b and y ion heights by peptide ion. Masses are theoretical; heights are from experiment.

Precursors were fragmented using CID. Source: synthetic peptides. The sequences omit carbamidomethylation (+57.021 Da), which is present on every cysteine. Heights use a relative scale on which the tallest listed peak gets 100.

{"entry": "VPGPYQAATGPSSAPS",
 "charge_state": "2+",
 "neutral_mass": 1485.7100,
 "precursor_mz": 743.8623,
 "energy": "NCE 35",
 "mz_array": [274.140, 448.204, 514.266, 545.257, 602.278, 642.325, 703.326, 713.362, 774.363, 784.399, 845.400, 885.446, 942.468, 973.458, 1126.553, 1213.585, 1284.622],
 "intensity_array": [3, 1, 3, 4, 11, 11, 9, 5, 3, 12, 2, 11, 6, 3, 2, 7, 100],
 "ann": ["y3", "y5", "b5", "y6", "y7", "b6", "y8", "b7", "y9", "b8", "y10", "b9", "b10", "y11", "b12", "b13", "b14"]}

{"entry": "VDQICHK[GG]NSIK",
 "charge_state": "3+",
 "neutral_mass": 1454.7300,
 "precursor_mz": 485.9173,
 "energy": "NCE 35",
 "mz_array": [215.103, 343.161, 420.738, 456.245, 461.272, 500.753, 555.261, 557.295, 598.777, 616.276, 621.325, 655.320, 678.838, 703.410],
 "intensity_array": [11, 4, 6, 2, 3, 11, 1, 18, 1, 1, 67, 5, 100, 1],
 "ann": ["b2", "b3", "y6 2+", "b4", "y4", "y7 2+", "b8 2+", "y8 2+", "b9 2+", "b5", "y9 2+", "b10 2+", "y10 2+", "y5"]}

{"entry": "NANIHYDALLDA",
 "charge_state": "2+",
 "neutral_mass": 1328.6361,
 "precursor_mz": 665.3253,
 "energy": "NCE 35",
 "mz_array": [205.082, 300.130, 318.166, 357.172, 413.214, 431.250, 450.204, 459.222, 502.287, 506.746, 515.764, 550.273, 563.288, 572.785, 608.304, 617.314, 620.801, 713.337, 780.377, 828.363, 899.401, 917.436, 1012.485, 1125.569, 1144.563],
 "intensity_array": [5, 2, 7, 1, 3, 3, 1, 2, 2, 20, 2, 12, 54, 5, 6, 8, 100, 2, 2, 4, 9, 3, 41, 32, 2],
 "ann": ["y2", "b3", "y3", "b6 2+", "b4", "y4", "b8 2+", "y8 2+", "y5", "b9 2+", "y9 2+", "b5", "b10 2+", "y10 2+", "y11 2+", "y6", "b11 2+", "b6", "y7", "b7", "b8", "y8", "b9", "b10", "y10"]}

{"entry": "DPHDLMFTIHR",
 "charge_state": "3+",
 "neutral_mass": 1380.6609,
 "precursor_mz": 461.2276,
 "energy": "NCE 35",
 "mz_array": [156.593, 175.119, 213.087, 233.090, 263.658, 312.178, 337.193, 350.146, 402.713, 425.262, 428.687, 479.210, 516.768, 526.310, 578.257, 585.298, 604.282, 633.824, 673.378, 709.297],
 "intensity_array": [12, 37, 50, 37, 37, 62, 50, 12, 12, 87, 50, 25, 37, 100, 25, 87, 50, 25, 37, 87],
 "ann": ["y2 2+", "y1", "b2", "b4 2+", "y4 2+", "y2", "y5 2+", "b3", "y6 2+", "y3", "b7 2+", "b8 2+", "y8 2+", "y4", "b5", "y9 2+", "b10 2+", "y10 2+", "y5", "b6"]}

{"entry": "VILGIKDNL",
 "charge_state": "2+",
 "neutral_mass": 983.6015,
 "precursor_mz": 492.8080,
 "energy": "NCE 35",
 "mz_array": [213.160, 326.244, 361.172, 383.265, 386.732, 427.261, 443.274, 496.349, 602.351, 659.372, 772.456, 853.514, 885.540],
 "intensity_array": [37, 16, 2, 10, 17, 4, 2, 2, 8, 38, 100, 6, 1],
 "ann": ["b2", "b3", "y3", "b4", "y7 2+", "b8 2+", "y8 2+", "b5", "y5", "y6", "y7", "b8", "y8"]}

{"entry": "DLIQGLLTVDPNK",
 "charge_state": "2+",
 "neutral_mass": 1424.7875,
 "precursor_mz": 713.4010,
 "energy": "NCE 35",
 "mz_array": [229.118, 261.156, 337.179, 342.202, 358.208, 450.263, 470.261, 473.235, 478.774, 527.282, 542.803, 572.304, 599.346, 640.366, 655.888, 673.352, 753.451, 786.436, 854.498, 899.520, 953.567, 956.541, 1068.594, 1084.600, 1165.646, 1197.684, 1279.689],
 "intensity_array": [11, 6, 1, 18, 50, 24, 11, 100, 1, 13, 19, 32, 44, 35, 8, 81, 55, 53, 23, 13, 30, 63, 25, 41, 4, 4, 7],
 "ann": ["b2", "y2", "y6 2+", "b3", "y3", "y8 2+", "b4", "y4", "y9 2+", "b5", "y10 2+", "y5", "y11 2+", "b6", "y12 2+", "y6", "b7", "y7", "b8", "y8", "b9", "y9", "b10", "y10", "b11", "y11", "b12"]}

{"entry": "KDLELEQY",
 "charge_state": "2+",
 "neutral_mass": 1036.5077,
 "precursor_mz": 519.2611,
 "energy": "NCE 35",
 "mz_array": [182.081, 244.129, 310.140, 357.213, 364.695, 428.724, 439.182, 486.256, 552.266, 599.340, 681.309, 728.383, 794.393, 856.441],
 "intensity_array": [48, 2, 28, 11, 5, 33, 27, 35, 22, 60, 8, 55, 2, 100],
 "ann": ["y1", "b2", "y2", "b3", "b6 2+", "b7 2+", "y3", "b4", "y4", "b5", "y5", "b6", "y6", "b7"]}